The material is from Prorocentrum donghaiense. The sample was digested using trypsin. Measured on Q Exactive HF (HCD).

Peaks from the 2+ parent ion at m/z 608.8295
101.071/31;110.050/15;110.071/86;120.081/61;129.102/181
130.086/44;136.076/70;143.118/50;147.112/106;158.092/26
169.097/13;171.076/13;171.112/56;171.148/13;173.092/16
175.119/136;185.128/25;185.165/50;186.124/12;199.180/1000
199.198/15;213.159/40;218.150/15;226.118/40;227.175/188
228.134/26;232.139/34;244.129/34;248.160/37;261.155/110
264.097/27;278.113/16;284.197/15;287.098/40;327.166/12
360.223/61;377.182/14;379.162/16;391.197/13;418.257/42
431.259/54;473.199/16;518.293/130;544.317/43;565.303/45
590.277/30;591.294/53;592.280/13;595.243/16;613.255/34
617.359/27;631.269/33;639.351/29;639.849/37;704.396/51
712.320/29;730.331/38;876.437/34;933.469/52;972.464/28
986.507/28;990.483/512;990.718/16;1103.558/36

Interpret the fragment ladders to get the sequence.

The precursor appears at m/z 608.8295 with charge 2+; its neutral mass is 1215.644 Da.

y ladder, starting at 19.018 for water plus a proton, read from the C-terminus:
y1 147.112: +128.094 = K
y2 261.155: +114.043 = N
y3 360.223: +99.068 = V
y4 431.259: +71.036 = A
y5 518.293: +87.034 = S
y6 617.359: +99.066 = V
y7 704.396: +87.037 = S
y9 876.437: +172.041 = a mass that would fit D + G
y10 933.469: +57.032 = G
y11 990.483: +57.014 = G
y12 1103.558: +113.075 = L/I
Mass difference, last y ion to MH+: 113.09 = L/I

The b series goes from the N-terminus, and its starting value is a proton (1.007):
b2 227.175: +226.168 = possibly L/I + L/I
b3 284.197: +57.022 = G

Reading, N- to C-terminus: LLGG<172.041>SVSAVNK (unresolved stretches are given as masses). L stands for leucine or isoleucine, which have the same mass.

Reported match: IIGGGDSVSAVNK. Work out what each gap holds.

- GD: calculated 172.048, observed 172.041
The whole peptide comes to 1215.646 Da, against 1215.644 measured.

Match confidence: 0.99
Ion assignments: 129.102 is y1-H2O | 130.086 is y1-NH3 | 143.118 is internal IG-CO | 147.112 is y1 | 171.112 is internal IG | 199.180 is a2 | 227.175 is b2 | 228.134 is internal IGG | 244.129 is y2-NH3 | 261.155 is y2 | 284.197 is b3 | 287.098 is internal GGGD | 360.223 is y3 | 431.259 is y4 | 518.293 is y5 | 617.359 is y6 | 704.396 is y7 | 876.437 is y9 | 933.469 is y10 | 972.464 is y11-H2O | 990.483 is y11 | 1103.558 is y12